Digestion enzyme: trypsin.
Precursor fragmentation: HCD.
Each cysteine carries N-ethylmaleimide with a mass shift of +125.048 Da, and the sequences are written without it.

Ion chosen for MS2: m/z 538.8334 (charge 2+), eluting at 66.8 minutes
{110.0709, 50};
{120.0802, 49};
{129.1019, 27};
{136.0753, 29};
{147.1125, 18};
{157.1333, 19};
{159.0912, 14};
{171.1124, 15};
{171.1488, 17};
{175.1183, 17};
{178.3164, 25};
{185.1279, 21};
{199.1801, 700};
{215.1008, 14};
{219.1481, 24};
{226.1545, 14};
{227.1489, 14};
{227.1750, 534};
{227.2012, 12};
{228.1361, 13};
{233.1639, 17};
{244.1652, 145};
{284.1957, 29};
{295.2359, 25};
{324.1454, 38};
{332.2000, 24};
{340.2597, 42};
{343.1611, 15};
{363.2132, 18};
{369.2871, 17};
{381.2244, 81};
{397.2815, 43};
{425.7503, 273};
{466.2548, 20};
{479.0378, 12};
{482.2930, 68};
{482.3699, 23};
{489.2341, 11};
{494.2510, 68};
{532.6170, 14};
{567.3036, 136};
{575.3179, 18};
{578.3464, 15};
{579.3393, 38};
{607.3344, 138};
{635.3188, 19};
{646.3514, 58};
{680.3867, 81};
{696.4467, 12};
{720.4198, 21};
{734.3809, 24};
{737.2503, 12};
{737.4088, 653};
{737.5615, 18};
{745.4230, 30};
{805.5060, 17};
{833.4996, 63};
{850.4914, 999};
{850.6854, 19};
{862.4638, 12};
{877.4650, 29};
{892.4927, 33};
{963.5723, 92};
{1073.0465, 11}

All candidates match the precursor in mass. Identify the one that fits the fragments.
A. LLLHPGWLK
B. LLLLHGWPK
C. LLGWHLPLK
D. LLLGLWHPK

Answer: D, LLLGLWHPK. How many b and y ions match? 8 for A, 10 for B, 9 for C and 15 for D.

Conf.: very high, 99%
Assignments: 147.11: y(1), 244.17: y(2), 381.22: y(3), 567.30: y(4), 680.39: y(5), 737.41: y(6), 850.49: y(7), 425.75: y(7) 2+, 963.57: y(8), 482.29: y(8) 2+, 227.18: b(2), 340.26: b(3), 397.28: b(4), 696.45: b(6), 833.50: b(7), 129.10: y(1)-H2O, 226.15: y(2)-H2O, 363.21: y(3)-H2O, 199.18: a(2), 369.29: a(4), 805.51: a(7), 171.11: int LG, 284.20: int LLG, 324.15: int WH, 494.25: int GLWH, 110.07: Imm-H, 159.09: Imm-W